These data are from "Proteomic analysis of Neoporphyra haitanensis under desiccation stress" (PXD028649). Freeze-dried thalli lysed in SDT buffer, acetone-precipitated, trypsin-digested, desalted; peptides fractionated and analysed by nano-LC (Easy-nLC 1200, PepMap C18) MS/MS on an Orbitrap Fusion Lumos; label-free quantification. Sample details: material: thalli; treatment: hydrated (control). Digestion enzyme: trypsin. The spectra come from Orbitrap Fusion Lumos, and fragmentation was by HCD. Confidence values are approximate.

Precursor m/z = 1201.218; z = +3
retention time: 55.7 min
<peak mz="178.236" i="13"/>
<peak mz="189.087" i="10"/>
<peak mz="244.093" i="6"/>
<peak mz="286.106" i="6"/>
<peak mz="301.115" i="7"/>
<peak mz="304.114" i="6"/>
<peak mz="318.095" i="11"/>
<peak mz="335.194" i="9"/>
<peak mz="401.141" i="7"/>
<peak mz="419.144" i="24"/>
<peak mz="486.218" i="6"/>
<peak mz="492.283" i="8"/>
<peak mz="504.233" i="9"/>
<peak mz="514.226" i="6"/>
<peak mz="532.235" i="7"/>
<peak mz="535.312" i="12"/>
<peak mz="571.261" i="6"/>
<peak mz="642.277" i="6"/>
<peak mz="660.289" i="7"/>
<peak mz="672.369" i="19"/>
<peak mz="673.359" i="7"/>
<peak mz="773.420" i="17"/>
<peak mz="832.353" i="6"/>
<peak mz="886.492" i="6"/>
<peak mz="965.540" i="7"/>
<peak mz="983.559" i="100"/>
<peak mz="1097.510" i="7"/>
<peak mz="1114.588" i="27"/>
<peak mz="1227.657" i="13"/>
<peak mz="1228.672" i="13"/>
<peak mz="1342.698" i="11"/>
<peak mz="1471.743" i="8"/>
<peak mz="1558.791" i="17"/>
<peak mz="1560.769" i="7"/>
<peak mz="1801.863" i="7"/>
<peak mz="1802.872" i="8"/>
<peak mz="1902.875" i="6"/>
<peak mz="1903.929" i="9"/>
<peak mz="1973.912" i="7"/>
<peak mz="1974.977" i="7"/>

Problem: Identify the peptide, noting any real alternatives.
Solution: TSDDLGAGDQGIMFGYATNESEDLMPLTHSLSTK
Probability correct: 0.99

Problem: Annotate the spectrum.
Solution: 189.087 is b2 | 244.093 is internal-DQ | 286.106 is b3-H2O | 301.115 is internal-GDQ | 304.114 is b3 | 318.095 is internal-SDD | 335.194 is y3 | 419.144 is b4 | 492.283 is y9²⁺ | 504.233 is a5 | 532.235 is b5 | 535.312 is y5 | 642.277 is b7-H2O | 660.289 is b7 | 672.369 is y6 | 773.420 is y7 | 886.492 is y8 | 965.540 is y9-H2O | 983.559 is y9 | 1097.510 is y20²⁺ | 1114.588 is y10 | 1227.657 is y11 | 1342.698 is y12 | 1471.743 is y13 | 1558.791 is y14 | 1801.863 is y16 | 1802.872 is y16 iso1 | 1902.875 is y17 | 1973.912 is y18

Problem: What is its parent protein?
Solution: Uncharacterized protein (I4F81_006331, A0ACC3C0V2, Pyropia yezoensis), residues 118 to 151; it is shared, with other genes numbering 1.

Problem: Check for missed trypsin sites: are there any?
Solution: Count: 0.

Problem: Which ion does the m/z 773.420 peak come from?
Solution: That peak, m/z 773.420, is y7: the last 7 residues (THSLSTK), charge 1+.

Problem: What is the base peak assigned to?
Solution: The ion y9 gives the peak at m/z 983.559; it corresponds to the last 9 residues (PLTHSLSTK), charge 1+.